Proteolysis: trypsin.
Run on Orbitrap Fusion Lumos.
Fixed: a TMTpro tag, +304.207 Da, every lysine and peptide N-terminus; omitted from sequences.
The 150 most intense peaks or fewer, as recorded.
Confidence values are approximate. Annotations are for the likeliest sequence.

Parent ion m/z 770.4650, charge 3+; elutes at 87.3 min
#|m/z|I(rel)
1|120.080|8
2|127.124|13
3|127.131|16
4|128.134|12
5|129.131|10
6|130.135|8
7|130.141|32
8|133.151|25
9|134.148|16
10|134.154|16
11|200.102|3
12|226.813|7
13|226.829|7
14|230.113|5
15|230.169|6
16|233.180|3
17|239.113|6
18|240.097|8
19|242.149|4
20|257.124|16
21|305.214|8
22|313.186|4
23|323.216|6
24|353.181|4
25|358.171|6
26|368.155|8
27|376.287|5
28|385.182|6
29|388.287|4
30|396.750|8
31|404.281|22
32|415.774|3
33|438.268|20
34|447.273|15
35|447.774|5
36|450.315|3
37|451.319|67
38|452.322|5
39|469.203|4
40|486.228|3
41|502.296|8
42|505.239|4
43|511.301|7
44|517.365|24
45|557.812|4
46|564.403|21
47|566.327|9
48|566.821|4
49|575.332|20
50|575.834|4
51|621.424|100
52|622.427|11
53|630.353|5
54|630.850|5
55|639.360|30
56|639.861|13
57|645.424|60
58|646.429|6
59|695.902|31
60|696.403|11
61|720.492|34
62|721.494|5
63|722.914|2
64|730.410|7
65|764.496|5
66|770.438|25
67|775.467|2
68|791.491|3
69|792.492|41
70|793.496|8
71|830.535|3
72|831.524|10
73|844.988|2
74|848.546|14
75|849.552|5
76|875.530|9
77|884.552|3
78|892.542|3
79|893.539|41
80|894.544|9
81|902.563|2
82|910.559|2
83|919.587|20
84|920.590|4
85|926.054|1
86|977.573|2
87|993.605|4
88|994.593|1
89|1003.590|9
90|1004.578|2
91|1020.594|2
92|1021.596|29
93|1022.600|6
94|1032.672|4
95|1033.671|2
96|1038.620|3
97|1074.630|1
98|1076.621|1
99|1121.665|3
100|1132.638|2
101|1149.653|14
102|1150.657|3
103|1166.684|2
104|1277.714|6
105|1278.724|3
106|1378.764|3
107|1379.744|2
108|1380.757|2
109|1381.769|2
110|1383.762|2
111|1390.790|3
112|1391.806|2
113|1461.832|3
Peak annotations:
| m/z | ion |
|---|---|
| 451.319 | y1+ +K |
| 564.403 | y2+ +I |
| 621.424 | y3+ +G |
| 720.492 | y4+ +V |
| 848.546 | y5+ +Q |
| 919.587 | y6+ +A |
| 1032.672 | y7+ +L |
| 404.281 | b1+ +V |
| 517.365 | b2+ +L |
| 645.424 | b3+ +Q |
| 792.492 | b4+ +F |
| 893.539 | b5+ +T |
| 1021.596 | b6+ +Q |
| 1149.653 | b7+ +Q |
| 1277.714 | b8+ +Q |
| 1390.790 | b9+ +L |
| 1461.832 | b10+ +A |
| 831.524 | y5-NH3+ |
| 902.563 | y6-NH3+ |
| 775.467 | b4-NH3+ |
| 875.530 | b5-H2O+ |
| 1003.590 | b6-H2O+ |
| 1004.578 | b6-NH3+ |
| 1132.638 | b7-NH3+ |
| 376.287 | a1+ |
| 764.496 | a4+ |
| 993.605 | a6+ |
| 1121.665 | a7+ |
| 200.102 | int(AQ) |
| 230.113 | int(TQ) |
| 242.149 | int(LQ) |
| 257.124 | int(QQ) |
| 313.186 | int(QLA) |
| 358.171 | int(TQQ) |
| 385.182 | int(QQQ) |
| 486.228 | int(TQQQ) |
| 505.239 | int(QFTQ) |
| 120.080 | imm(F) |
| 305.214 | intact tag |
| 127.124 | reporter |
| 127.131 | reporter |
| 128.134 | reporter |
| 129.131 | reporter |
| 130.135 | reporter |
| 130.141 | reporter |
| 133.151 | reporter |
| 134.148 | reporter |
| 134.154 | reporter |
| 452.322 | y1+ isotope |
| 622.427 | y3+ isotope |
| 646.429 | b3+ isotope |
| 721.494 | y4+ isotope |
| 793.496 | b4+ isotope |
| 849.552 | y5+ isotope |
| 894.544 | b5+ isotope |
| 920.590 | y6+ isotope |
| 1022.600 | b6+ isotope |
| 1033.671 | y7+ isotope |
| 1150.657 | b7+ isotope |
| 1278.724 | b8+ isotope |
First choice: VLQFTQQQLAQVGIK (almost certain, 99%)
Molecular formula: C93[13C]14H179N23[15N]4O28
Calculated monoisotopic mass: 2308.3764 Da
Mass error: -1.4 ppm
Share of listed intensity explained: 71%
Cleavages seen: 14 of 14